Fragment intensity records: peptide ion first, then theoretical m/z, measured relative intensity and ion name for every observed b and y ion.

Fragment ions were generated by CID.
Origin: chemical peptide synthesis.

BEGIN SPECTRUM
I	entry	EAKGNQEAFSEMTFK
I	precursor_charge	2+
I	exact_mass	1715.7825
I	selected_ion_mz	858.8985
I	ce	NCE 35
* '294.1812' '4.6' y2
* '329.1819' '5.2' b3
* '379.1774' '1.9' b7²⁺
* '386.2034' '2.0' b4
* '395.2289' '9.2' y3
* '445.2098' '1.9' y7²⁺
* '488.2302' '2.8' b9²⁺
* '500.2463' '5.3' b5
* '526.2694' '16.0' y4
* '545.2497' '2.2' y9²⁺
* '596.2675' '3.9' b11²⁺
* '609.2790' '4.0' y10²⁺
* '628.3049' '8.7' b6
* '655.3120' '11.5' y5
* '661.7877' '0.9' b12²⁺
* '666.3005' '0.9' y11²⁺
* '712.3115' '9.5' b13²⁺
* '742.3440' '30.6' y6
* '757.3475' '9.2' b7
* '758.8586' '100.0' y13²⁺
* '785.8458' '20.2' b14²⁺
* '794.3772' '73.5' y14²⁺
* '828.3846' '9.3' b8
* '889.4124' '28.1' y7
* '960.4495' '38.7' y8
* '975.4531' '8.2' b9
* '1062.4851' '7.4' b10
* '1089.4921' '27.5' y9
* '1191.5277' '8.0' b11
* '1217.5507' '15.2' y10
* '1322.5681' '7.5' b12
* '1331.5936' '10.8' y11
* '1388.6151' '55.4' y12
* '1423.6158' '8.0' b13
* '1516.7101' '1.3' y13
* '1570.6842' '8.5' b14
* '1587.7472' '1.5' y14
END SPECTRUM

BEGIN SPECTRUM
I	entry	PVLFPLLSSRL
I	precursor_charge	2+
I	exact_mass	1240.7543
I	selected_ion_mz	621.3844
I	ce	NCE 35
* '197.1284' '11.1' b2
* '288.1792' '0.7' y5²⁺
* '288.2030' '0.7' y2
* '310.2125' '27.3' b3
* '375.2350' '2.9' y3
* '393.2476' '2.3' y7²⁺
* '457.2809' '34.1' b4
* '462.2671' '9.7' y4
* '466.7818' '2.7' y8²⁺
* '523.3239' '0.3' y9²⁺
* '554.3337' '2.1' b5
* '555.8372' '18.7' b10²⁺
* '572.8581' '0.2' y10²⁺
* '575.3511' '4.4' y5
* '667.4178' '2.6' b6
* '688.4352' '2.7' y6
* '780.5018' '5.8' b7
* '785.4880' '100.0' y7
* '867.5339' '1.7' b8
* '932.5564' '29.3' y8
* '954.5659' '0.6' b9
* '1045.6405' '32.0' y9
* '1110.6670' '0.1' b10
* '1144.7089' '1.5' y10
END SPECTRUM

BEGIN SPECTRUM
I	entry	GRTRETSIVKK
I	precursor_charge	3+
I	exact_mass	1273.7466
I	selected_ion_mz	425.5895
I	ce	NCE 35
* '138.1075' '0.2' y2²⁺
* '147.1128' '6.3' y1
* '214.1299' '0.3' b2
* '236.1430' '0.7' b4²⁺
* '244.1838' '0.5' y4²⁺
* '275.2078' '1.1' y2
* '287.6998' '0.5' y5²⁺
* '300.6642' '1.8' b5²⁺
* '315.1775' '0.8' b3
* '338.2236' '0.6' y6²⁺
* '351.1881' '1.0' b6²⁺
* '394.7041' '2.1' b7²⁺
* '451.2462' '3.8' b8²⁺
* '471.2786' '1.9' b4
* '480.7955' '2.9' y8²⁺
* '500.7803' '27.8' b9²⁺
* '531.3193' '2.0' y9²⁺
* '564.8278' '100.0' b10²⁺
* '574.3923' '17.0' y5
* '675.4399' '0.7' y6
* '788.4009' '0.1' b7
* '804.4825' '0.7' y7
* '901.4850' '0.3' b8
* '1000.5534' '0.6' b9
END SPECTRUM

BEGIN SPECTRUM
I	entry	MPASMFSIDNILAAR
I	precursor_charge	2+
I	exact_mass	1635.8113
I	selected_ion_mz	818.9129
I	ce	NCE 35
* '229.1005' '0.3' b2
* '246.1561' '4.1' y2
* '300.1376' '10.3' b3
* '317.1932' '15.2' y3
* '387.1697' '7.7' b4
* '430.2773' '19.3' y4
* '443.2613' '2.4' y8²⁺
* '486.7773' '0.5' y9²⁺
* '518.2101' '11.9' b5
* '543.3613' '7.9' y5
* '560.3115' '2.8' y10²⁺
* '625.8317' '0.7' y11²⁺
* '657.4042' '27.2' y6
* '665.2786' '14.1' b6
* '669.3477' '4.7' y12²⁺
* '704.8663' '3.3' y13²⁺
* '752.3106' '7.8' b7
* '753.3927' '42.2' y14²⁺
* '772.4312' '57.8' y7
* '865.3947' '4.7' b8
* '885.5153' '32.6' y8
* '972.5472' '94.3' y9
* '980.4216' '12.6' b9
* '1094.4645' '2.3' b10
* '1119.6157' '100.0' y10
* '1207.5486' '9.7' b11
* '1250.6561' '23.9' y11
* '1320.6327' '10.1' b12
* '1337.6882' '30.0' y12
* '1391.6698' '4.7' b13
* '1408.7253' '13.9' y13
* '1462.7069' '3.2' b14
* '1505.7781' '2.1' y14
END SPECTRUM

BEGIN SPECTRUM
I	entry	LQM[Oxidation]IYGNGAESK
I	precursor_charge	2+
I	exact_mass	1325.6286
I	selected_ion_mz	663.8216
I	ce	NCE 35
* '234.1448' '10.6' y2
* '242.1499' '25.2' b2
* '303.1481' '0.6' y6²⁺
* '363.1874' '6.3' y3
* '389.1853' '35.7' b3
* '413.1905' '1.2' y8²⁺
* '434.2245' '8.2' y4
* '491.2460' '16.1' y5
* '502.2694' '31.3' b4
* '543.2502' '24.0' y10²⁺
* '605.2889' '13.6' y6
* '607.2795' '23.5' y11²⁺
* '665.3327' '0.1' b5
* '722.3542' '4.5' b6
* '825.3737' '100.0' y8
* '836.3971' '5.9' b7
* '893.4186' '1.5' b8
* '938.4578' '50.5' y9
* '964.4557' '10.0' b9
* '1085.4932' '99.6' y10
* '1093.4983' '9.0' b10
* '1180.5303' '2.2' b11
* '1213.5518' '0.2' y11
END SPECTRUM

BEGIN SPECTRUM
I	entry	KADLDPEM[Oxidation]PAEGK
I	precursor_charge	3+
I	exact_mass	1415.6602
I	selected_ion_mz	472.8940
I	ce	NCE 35
* '147.1128' '0.3' y1
* '158.0868' '0.2' b3²⁺
* '167.0921' '0.1' y3²⁺
* '200.1394' '1.0' b2
* '204.1343' '3.1' y2
* '251.1370' '13.2' y5²⁺
* '272.1423' '1.1' b5²⁺
* '315.1663' '2.4' b3
* '320.6687' '3.6' b6²⁺
* '324.6547' '23.0' y6²⁺
* '333.1768' '1.9' y3
* '385.1900' '11.7' b7²⁺
* '389.1760' '0.7' y7²⁺
* '404.2140' '3.4' y4
* '428.2504' '13.9' b4
* '437.7024' '24.9' y8²⁺
* '458.7077' '90.4' b8²⁺
* '495.2159' '3.6' y9²⁺
* '501.2667' '100.0' y5
* '507.2340' '0.6' b9²⁺
* '542.7526' '2.1' b10²⁺
* '543.2773' '43.7' b5
* '551.7579' '0.2' y10²⁺
* '607.2739' '5.7' b11²⁺
* '609.2714' '0.8' y11²⁺
* '635.7846' '0.6' b12²⁺
* '640.3301' '4.7' b6
* '644.7899' '2.1' y12²⁺
* '648.3021' '24.7' y6
* '769.3727' '16.4' b7
* '777.3447' '0.9' y7
* '874.3975' '0.6' y8
* '916.4081' '5.7' b8
* '1084.4979' '0.1' b10
END SPECTRUM

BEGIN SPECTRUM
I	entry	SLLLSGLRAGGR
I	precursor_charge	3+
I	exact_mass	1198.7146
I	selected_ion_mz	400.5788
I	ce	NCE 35
* '145.0846' '0.1' y3²⁺
* '175.1190' '0.6' y1
* '201.1234' '28.5' b2
* '232.1404' '0.1' y2
* '258.6537' '0.5' y5²⁺
* '289.1619' '0.3' y3
* '314.2074' '12.0' b3
* '315.1957' '2.6' y6²⁺
* '343.7065' '5.2' y7²⁺
* '360.1990' '1.2' y4
* '387.2225' '15.0' y8²⁺
* '420.7687' '2.2' b8²⁺
* '427.2915' '4.2' b4
* '443.7645' '42.9' y9²⁺
* '456.2873' '0.5' b9²⁺
* '484.7980' '0.2' b10²⁺
* '500.3065' '100.0' y10²⁺
* '513.3087' '0.1' b11²⁺
* '514.3235' '2.7' b5
* '516.3001' '0.2' y5
* '571.3450' '0.4' b6
* '684.4291' '0.1' b7
* '686.4056' '0.1' y7
END SPECTRUM

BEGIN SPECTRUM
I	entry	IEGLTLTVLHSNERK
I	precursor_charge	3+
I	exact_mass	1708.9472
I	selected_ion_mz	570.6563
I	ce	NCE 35
* '243.1339' '7.8' b2
* '300.1554' '2.4' b3
* '303.2139' '0.5' y2
* '317.1694' '0.1' y5²⁺
* '385.6988' '2.4' y6²⁺
* '413.2395' '1.6' b4
* '432.2565' '0.1' y3
* '442.2408' '0.8' y7²⁺
* '491.7751' '1.7' y8²⁺
* '514.2871' '0.9' b5
* '539.3188' '0.6' b10²⁺
* '542.2989' '4.4' y9²⁺
* '546.2994' '0.5' y4
* '582.8348' '0.2' b11²⁺
* '598.8409' '2.7' y10²⁺
* '627.3712' '0.5' b6
* '633.3315' '2.3' y5
* '649.3647' '18.0' y11²⁺
* '704.3776' '0.3' b13²⁺
* '705.9068' '3.4' y12²⁺
* '728.4189' '0.4' b7
* '734.4175' '100.0' y13²⁺
* '770.3904' '0.7' y6
* '782.4281' '0.8' b14²⁺
* '798.9388' '21.5' y14²⁺
* '827.4873' '0.2' b8
* '883.4744' '0.2' y7
* '940.5714' '0.1' b9
* '982.5428' '0.3' y8
* '1077.6302' '0.1' b10
* '1083.5906' '0.1' y9
* '1164.6624' '0.1' b11
* '1297.7223' '0.1' y11
END SPECTRUM

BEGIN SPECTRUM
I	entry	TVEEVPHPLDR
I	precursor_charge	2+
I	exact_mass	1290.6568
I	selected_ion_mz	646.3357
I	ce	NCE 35
* '201.1234' '2.0' b2
* '290.1459' '0.9' y2
* '319.1745' '0.8' y5²⁺
* '330.1660' '3.0' b3
* '367.7008' '2.2' y6²⁺
* '403.2299' '0.5' y3
* '417.2350' '1.2' y7²⁺
* '445.2243' '0.2' b8²⁺
* '459.2086' '15.5' b4
* '481.7563' '1.8' y8²⁺
* '500.2827' '17.6' y4
* '546.2776' '19.0' y9²⁺
* '558.2770' '12.3' b5
* '559.2798' '1.7' b10²⁺
* '595.8118' '1.3' y10²⁺
* '637.3416' '10.6' y5
* '655.3297' '0.3' b6
* '734.3944' '100.0' y6
* '792.3887' '10.7' b7
* '833.4628' '10.1' y7
* '889.4414' '0.4' b8
* '962.5054' '6.4' y8
* '1002.5255' '1.4' b9
* '1091.5480' '9.9' y9
* '1117.5524' '4.9' b10
* '1190.6165' '0.1' y10
END SPECTRUM

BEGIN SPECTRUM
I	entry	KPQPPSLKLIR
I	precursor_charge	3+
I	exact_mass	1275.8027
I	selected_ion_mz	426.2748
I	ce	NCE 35
* '175.1190' '4.0' y1
* '201.1472' '2.1' y3²⁺
* '226.1368' '26.4' b4²⁺
* '226.1550' '26.4' b2
* '265.1947' '7.1' y4²⁺
* '274.6632' '0.4' b5²⁺
* '288.2030' '8.6' y2
* '318.1792' '1.4' b6²⁺
* '321.7367' '2.7' y5²⁺
* '354.2136' '4.4' b3
* '365.2527' '1.4' y6²⁺
* '401.2871' '47.1' y3
* '413.7791' '4.1' y7²⁺
* '438.7687' '0.7' b8²⁺
* '451.2664' '1.9' b4
* '462.3055' '100.0' y8²⁺
* '495.3108' '6.5' b9²⁺
* '526.3348' '3.5' y9²⁺
* '529.3820' '16.7' y4
* '548.3191' '0.7' b5
* '551.8528' '2.8' b10²⁺
* '574.8611' '99.3' y10²⁺
* '635.3511' '7.8' b6
* '642.4661' '1.9' y5
* '729.4981' '1.9' y6
* '748.4352' '15.2' b7
* '826.5509' '2.7' y7
* '876.5302' '1.2' b8
* '923.6036' '30.4' y8
* '989.6143' '0.1' b9
* '1051.6622' '0.1' y9
END SPECTRUM

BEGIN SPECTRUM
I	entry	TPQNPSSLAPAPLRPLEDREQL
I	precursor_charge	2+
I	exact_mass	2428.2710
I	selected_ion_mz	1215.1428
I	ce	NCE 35
* '441.2092' '0.9' b4
* '545.3042' '100.0' y4
* '625.2940' '2.2' b6
* '660.3311' '38.9' y5
* '683.3779' '0.8' y11²⁺
* '712.3260' '1.1' b7
* '718.8964' '0.6' y12²⁺
* '764.4175' '0.4' b15²⁺
* '767.4229' '2.1' y13²⁺
* '789.3737' '4.1' y6
* '802.9414' '3.1' y14²⁺
* '825.4101' '2.2' b8
* '859.4834' '1.6' y15²⁺
* '885.4809' '0.8' b17²⁺
* '896.4472' '3.3' b9
* '902.4578' '3.2' y7
* '902.9995' '3.2' y16²⁺
* '942.9943' '2.7' b18²⁺
* '946.5154' '2.5' y17²⁺
* '995.0418' '48.4' y18²⁺
* '999.5106' '36.3' y8
* '1021.0449' '15.2' b19²⁺
* '1052.0632' '68.7' y19²⁺
* '1085.5662' '28.8' b20²⁺
* '1116.0925' '70.2' y20²⁺
* '1149.5955' '38.9' b21²⁺
* '1155.6117' '5.5' y9
* '1161.5898' '2.6' b12
* '1164.6189' '18.3' y21²⁺
* '1274.6740' '1.8' b13
* '1365.7485' '3.0' y11
* '1430.7750' '11.6' b14
* '1436.7856' '0.6' y12
* '1527.8278' '0.8' b15
* '1533.8384' '3.5' y13
* '1604.8755' '1.9' y14
* '1640.9119' '2.4' b16
* '1717.9596' '0.9' y15
* '1769.9545' '25.1' b17
* '1884.9814' '53.6' b18
* '1989.0764' '0.3' y18
END SPECTRUM

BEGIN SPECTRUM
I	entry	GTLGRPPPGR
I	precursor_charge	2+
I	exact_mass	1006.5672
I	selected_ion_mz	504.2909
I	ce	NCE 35
* '159.0764' '0.7' b2
* '175.1190' '6.4' y1
* '232.1404' '0.5' y2
* '243.1452' '0.2' b5²⁺
* '262.1530' '2.3' y5²⁺
* '272.1605' '0.7' b3
* '291.6715' '0.6' b6²⁺
* '329.1819' '5.7' b4
* '329.1932' '5.7' y3
* '340.1979' '3.3' b7²⁺
* '340.2036' '3.3' y6²⁺
* '368.7143' '2.8' y7²⁺
* '417.2350' '3.9' b9²⁺
* '425.2563' '5.0' y8²⁺
* '426.2459' '6.8' y4
* '475.7802' '1.9' y9²⁺
* '485.2831' '57.1' b5
* '523.2987' '100.0' y5
* '582.3358' '1.9' b6
* '679.3886' '1.2' b7
* '679.3998' '1.2' y6
* '736.4213' '0.8' y7
* '776.4413' '0.8' b8
* '833.4628' '16.4' b9
* '849.5054' '0.2' y8
* '950.5530' '0.1' y9
END SPECTRUM

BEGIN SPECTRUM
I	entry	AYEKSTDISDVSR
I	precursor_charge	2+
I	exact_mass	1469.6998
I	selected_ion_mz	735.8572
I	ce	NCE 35
* '235.1077' '5.5' b2
* '262.1510' '2.8' y2
* '340.6661' '0.1' b6²⁺
* '361.2194' '18.4' y3
* '364.1503' '6.4' b3
* '396.1983' '0.2' y7²⁺
* '398.1796' '0.2' b7²⁺
* '476.2463' '5.1' y4
* '490.2382' '0.8' y9²⁺
* '492.2453' '5.5' b4
* '498.2376' '0.1' b9²⁺
* '554.2856' '20.0' y10²⁺
* '555.7511' '0.6' b10²⁺
* '563.2784' '22.0' y5
* '579.2773' '9.8' b5
* '605.2853' '0.4' b11²⁺
* '618.8069' '19.8' y11²⁺
* '676.3624' '46.7' y6
* '680.3250' '3.9' b6
* '700.3386' '9.7' y12²⁺
* '791.3893' '17.2' y7
* '795.3519' '20.7' b7
* '892.4371' '35.3' y8
* '908.4360' '7.8' b8
* '979.4691' '100.0' y9
* '995.4680' '2.0' b9
* '1107.5641' '12.9' y10
* '1110.4950' '12.5' b10
* '1209.5634' '2.3' b11
* '1236.6067' '5.9' y11
* '1296.5955' '0.9' b12
END SPECTRUM